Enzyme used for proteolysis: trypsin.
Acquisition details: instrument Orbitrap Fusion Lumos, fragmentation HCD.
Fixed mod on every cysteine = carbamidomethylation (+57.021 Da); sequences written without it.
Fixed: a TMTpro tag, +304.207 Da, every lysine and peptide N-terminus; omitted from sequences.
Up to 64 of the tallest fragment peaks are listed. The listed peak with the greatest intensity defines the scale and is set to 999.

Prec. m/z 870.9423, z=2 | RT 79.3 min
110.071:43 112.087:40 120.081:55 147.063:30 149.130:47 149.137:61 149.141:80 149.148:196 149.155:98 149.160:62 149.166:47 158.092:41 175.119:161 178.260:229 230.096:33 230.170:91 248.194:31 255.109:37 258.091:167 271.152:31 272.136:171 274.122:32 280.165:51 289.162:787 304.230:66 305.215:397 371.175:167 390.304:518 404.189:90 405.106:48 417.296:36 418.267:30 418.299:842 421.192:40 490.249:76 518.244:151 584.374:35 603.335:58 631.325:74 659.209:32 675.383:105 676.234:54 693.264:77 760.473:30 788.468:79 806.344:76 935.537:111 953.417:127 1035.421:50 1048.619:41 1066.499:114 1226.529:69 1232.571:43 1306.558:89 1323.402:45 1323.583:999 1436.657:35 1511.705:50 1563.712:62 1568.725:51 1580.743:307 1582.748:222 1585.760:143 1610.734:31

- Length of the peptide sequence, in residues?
  It has 11 residues.

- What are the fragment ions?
  imm(R-NH3) = 112.087 | imm(F) = 120.081 | y1-NH3 = 158.092 | y1 = 175.119 | int PC-CO = 230.096 | int PC = 258.091 | y2-H2O = 271.152 | y2-NH3 = 272.136 | int CI = 274.122 | y2 = 289.162 | cleaved tag = 305.215 | int PCI = 371.175 | a1 = 390.304 | y3 = 404.189 | int CEN[Deamidated] = 405.106 | b1 = 418.299 | int CIF = 421.192 | int PCIF = 518.244 | int PCIFI = 631.325 | b3 = 675.383 | y5-NH3 = 676.234 | y5 = 693.264 | a4 = 760.473 | b4 = 788.468 | y6 = 806.344 | b5 = 935.537 | y7 = 953.417 | b6 = 1048.619 | y8 = 1066.499 | y9 = 1226.529 | y10-NH3 = 1306.558 | y10 = 1323.583

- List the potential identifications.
  LPCIFICEN[Deamidated]NR - near certain